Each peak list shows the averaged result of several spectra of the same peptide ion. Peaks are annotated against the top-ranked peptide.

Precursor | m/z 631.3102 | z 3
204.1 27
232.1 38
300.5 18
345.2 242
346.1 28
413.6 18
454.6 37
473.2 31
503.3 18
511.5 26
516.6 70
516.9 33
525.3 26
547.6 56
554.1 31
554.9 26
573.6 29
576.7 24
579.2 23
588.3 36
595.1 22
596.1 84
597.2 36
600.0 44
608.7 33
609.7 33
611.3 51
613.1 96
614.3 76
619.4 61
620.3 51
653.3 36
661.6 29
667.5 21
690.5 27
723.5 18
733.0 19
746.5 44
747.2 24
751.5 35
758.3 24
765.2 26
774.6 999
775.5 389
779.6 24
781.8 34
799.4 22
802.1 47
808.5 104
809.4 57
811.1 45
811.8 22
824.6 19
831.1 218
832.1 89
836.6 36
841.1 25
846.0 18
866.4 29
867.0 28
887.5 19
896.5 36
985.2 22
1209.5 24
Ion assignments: a2 = 204.1, b2 = 232.1, b3 = 345.2, y8++ = 547.6, y4 = 588.3, y9-H2O++ = 596.1, y10++ = 661.6, y5 = 751.5, y12++ = 774.6, b7 = 799.4, y6 = 808.5, y6 13C = 809.4, y13++ = 831.1, y14++ = 866.4
Plausible peptides:
1) C[Carbamidomethyl]AIPELDWVGYYHLR, probability 99%
Formula: C88H126N22O23S
Monoisotopic mass: 1890.9087 Da
Explained intensity: 49%
Taxon: Schizosaccharomyces pombe
Residues whose order the peaks leave open: P4-E5, L6-D7, W8-V9, Y12-R15

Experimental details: Origin (species): Schizosaccharomyces pombe. Fragmentation technique: CID. Fragment masses are of low resolution, good to about 0.5 m/z.